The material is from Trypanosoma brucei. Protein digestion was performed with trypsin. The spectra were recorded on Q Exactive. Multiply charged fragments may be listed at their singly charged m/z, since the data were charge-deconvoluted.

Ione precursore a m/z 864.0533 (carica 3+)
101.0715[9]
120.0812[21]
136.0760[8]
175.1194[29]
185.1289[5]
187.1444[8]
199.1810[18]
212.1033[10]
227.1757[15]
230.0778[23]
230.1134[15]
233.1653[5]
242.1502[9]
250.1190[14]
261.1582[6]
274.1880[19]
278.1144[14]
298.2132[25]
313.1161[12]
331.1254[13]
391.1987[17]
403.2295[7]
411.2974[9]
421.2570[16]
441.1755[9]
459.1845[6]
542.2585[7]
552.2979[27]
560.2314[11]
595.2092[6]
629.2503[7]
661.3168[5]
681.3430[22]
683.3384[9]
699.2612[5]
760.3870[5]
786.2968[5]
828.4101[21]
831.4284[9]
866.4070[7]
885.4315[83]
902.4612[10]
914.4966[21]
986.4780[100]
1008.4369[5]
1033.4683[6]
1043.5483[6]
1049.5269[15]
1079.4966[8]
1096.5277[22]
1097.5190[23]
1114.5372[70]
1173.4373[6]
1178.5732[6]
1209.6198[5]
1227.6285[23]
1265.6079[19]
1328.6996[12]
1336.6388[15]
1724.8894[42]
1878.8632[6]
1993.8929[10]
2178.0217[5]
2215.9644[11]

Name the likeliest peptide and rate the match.
DNTQTSSNGGNDATLQTGFEMFVR
How sure: 0.99

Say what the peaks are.
101.07 is imm. Q | 120.08 is imm. F | 175.12 is y1 | 212.10 is internal-TQ-H2O | 230.08 is b2 | 230.11 is internal-TQ | 242.15 is internal-LQ | 274.19 is y2 | 313.12 is b3-H2O | 331.13 is b3 | 421.26 is y3 | 441.18 is b4-H2O | 459.18 is b4 | 552.30 is y4 | 560.23 is b5 | 629.25 is b6-H2O | 681.34 is y5 | 828.41 is y6 | 885.43 is y7 | 986.48 is y8 | 1096.53 is y9-H2O | 1097.52 is y9-NH3 | 1114.54 is y9 | 1173.44 is b12-H2O | 1209.62 is y10-H2O | 1227.63 is y10

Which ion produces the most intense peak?
That's y8 at m/z 986.4780, in other words the last 8 residues (TGFEMFVR), charge 1+.

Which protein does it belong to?
Uncharacterized protein (Tb03.48K5.60, Q582S6), residues 46 to 69.